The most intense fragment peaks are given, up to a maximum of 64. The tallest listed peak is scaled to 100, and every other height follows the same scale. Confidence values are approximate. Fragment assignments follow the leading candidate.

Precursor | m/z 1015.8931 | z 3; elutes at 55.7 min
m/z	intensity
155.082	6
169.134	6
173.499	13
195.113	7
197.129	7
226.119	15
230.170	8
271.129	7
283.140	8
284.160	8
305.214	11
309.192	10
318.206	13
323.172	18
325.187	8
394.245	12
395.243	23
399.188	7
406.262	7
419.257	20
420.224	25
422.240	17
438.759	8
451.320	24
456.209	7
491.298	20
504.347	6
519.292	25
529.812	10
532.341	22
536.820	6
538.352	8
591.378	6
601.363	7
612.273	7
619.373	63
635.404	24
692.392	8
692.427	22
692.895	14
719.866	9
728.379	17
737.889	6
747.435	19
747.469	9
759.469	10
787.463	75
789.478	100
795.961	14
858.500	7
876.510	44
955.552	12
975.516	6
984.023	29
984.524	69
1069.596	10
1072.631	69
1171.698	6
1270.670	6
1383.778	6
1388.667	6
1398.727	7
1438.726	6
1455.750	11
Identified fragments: int GP (155.082) | int VP-CO (169.134) | int PP (195.113) | int VP (197.129) | int PQ (226.119) | int PAN (283.140) | int PVS (284.160) | intact tag (305.214) | y3²⁺ (318.206) | int PPQ (323.172) | int PQV (325.187) | y5²⁺ (395.243) | b1 (419.257) | int PPPQ (420.224) | int PPQV (422.240) | y6²⁺ (438.759) | y1 (451.320) | a2 (504.347) | int PPPQV (519.292) | b2 (532.341) | y8²⁺ (536.820) | y2 (538.352) | a3 (591.378) | b3-H2O (601.363) | int PANSNQ (612.273) | b3 (619.373) | y3 (635.404) | y4 (692.427) | y12²⁺ (747.435) | a5 (759.469) | b5 (787.463) | y5 (789.478) | y13²⁺ (795.961) | y6-H2O (858.500) | y6 (876.510) | b7 (955.552) | b8 (1069.596) | y8 (1072.631) | y9 (1171.698) | b10 (1270.670) | b11 (1398.727) | b12-NH3 (1438.726) | b12 (1455.750)
Best hit: [TMTpro]-NLSPAPANSNQGPPPQVPVSPGPSK[TMTpro]
How sure: 0.99
Modified residues: a TMTpro tag on the N-terminus and a TMTpro tag on K25 | Formula: C122[13C]14H219N33[15N]4O41 | Bond coverage: 18 of 24 | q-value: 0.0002 | Precursor neutral mass: 3044.657 Da

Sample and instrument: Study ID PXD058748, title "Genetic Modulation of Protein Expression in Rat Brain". The biological source of the sample is Rattus norvegicus. Recorded for this sample: material: whole brain. The protease used was trypsin. Spectra were recorded on Orbitrap Fusion using HCD fragmentation.